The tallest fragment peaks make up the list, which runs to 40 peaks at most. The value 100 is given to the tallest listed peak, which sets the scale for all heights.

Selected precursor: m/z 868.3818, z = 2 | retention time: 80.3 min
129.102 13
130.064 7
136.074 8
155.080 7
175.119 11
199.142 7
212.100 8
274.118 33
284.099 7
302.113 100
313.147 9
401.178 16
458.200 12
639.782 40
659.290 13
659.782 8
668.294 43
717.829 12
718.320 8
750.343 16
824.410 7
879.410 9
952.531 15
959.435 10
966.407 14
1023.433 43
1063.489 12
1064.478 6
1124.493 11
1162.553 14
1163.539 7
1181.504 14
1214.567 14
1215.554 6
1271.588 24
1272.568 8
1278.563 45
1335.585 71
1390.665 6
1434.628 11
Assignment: DWVGPGTGSEGEM(+15.99)LER (high, 99%)
Modified residues: oxidation on M13; Molecular formula: C72H110N20O28S; Error: -1.7 ppm; Share of listed intensity explained: 82%; Bond coverage: 9 of 15; Measured neutral mass: 1734.749 Da; Order not shown by the fragments: D1-W2, S9-E10, G11-E15
Peak assignments:
175.119,y1
750.343,y6
966.407,y8
1023.433,y9
1124.493,y10
1181.504,y11
1278.563,y12
639.782,y12++
1335.585,y13
668.294,y13++
1434.628,y14
717.829,y14++
302.113,b2
401.178,b3
458.200,b4
959.435,y9-CH4SO
1214.567,y12-CH4SO
1271.588,y13-CH4SO
659.290,y13-H2O++
659.782,y13-NH3++
284.099,b2-H2O
274.118,a2
155.080,int GP
212.100,int GPG
313.147,int GPGT

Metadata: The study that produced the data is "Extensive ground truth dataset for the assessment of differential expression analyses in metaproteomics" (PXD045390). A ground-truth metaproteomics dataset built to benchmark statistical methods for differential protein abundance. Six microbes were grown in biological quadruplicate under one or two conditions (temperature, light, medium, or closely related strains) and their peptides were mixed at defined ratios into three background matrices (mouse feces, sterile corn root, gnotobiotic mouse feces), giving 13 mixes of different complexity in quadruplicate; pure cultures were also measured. The protease here was trypsin. Instrument: Orbitrap Exploris 480; fragmentation: HCD.